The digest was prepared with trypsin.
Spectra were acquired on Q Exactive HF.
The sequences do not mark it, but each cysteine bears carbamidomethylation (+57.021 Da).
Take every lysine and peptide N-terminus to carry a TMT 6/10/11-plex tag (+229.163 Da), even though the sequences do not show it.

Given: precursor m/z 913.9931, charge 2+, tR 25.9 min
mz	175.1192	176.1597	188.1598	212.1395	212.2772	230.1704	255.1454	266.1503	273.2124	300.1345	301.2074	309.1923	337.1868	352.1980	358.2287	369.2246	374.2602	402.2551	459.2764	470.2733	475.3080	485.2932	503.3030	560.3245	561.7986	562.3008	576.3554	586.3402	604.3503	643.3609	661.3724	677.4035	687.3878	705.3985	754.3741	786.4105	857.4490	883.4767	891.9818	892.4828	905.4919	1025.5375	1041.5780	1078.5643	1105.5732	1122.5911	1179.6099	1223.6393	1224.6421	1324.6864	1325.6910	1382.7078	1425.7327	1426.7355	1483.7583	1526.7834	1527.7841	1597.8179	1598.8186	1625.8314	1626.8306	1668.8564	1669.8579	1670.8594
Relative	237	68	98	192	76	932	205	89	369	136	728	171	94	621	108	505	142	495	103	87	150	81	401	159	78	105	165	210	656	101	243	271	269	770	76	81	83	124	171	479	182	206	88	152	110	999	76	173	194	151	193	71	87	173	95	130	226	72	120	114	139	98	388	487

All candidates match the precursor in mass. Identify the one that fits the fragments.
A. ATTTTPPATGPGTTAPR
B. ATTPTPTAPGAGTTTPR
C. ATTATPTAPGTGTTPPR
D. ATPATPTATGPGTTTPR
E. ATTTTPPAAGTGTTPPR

Option: E; peptide: ATTTTPPAAGTGTTPPR.

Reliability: confident
Peak labels:
y1 +R	175.1192
y3 +PP	369.2246
y4 +T	470.2733
y8	786.4105
y9 +A	857.4490
y11 +PA	1025.5375
y12 +P	1122.5911
y12^2+	561.7986
y13 +T	1223.6393
y14 +T	1324.6864
y15 +T	1425.7327
y16 +T	1526.7834
b1 +A	301.2074
b2 +T	402.2551
b3 +T	503.3030
b4 +T	604.3503
b5 +T	705.3985
b9	1041.5780
y2-NH3	255.1454
y3-NH3	352.1980
y12-NH3	1105.5732
b3-H2O	485.2932
b4-H2O	586.3402
b5-H2O	687.3878
a1	273.2124
a2	374.2602
a3	475.3080
a4	576.3554
a5	677.4035
int(PPA)	266.1503
int(PPAA)	337.1868
cleaved tag	230.1704
y12^2+ M+1	562.3008
y13 M+1	1224.6421
y14 M+1	1325.6910
y16 M+1	1527.7841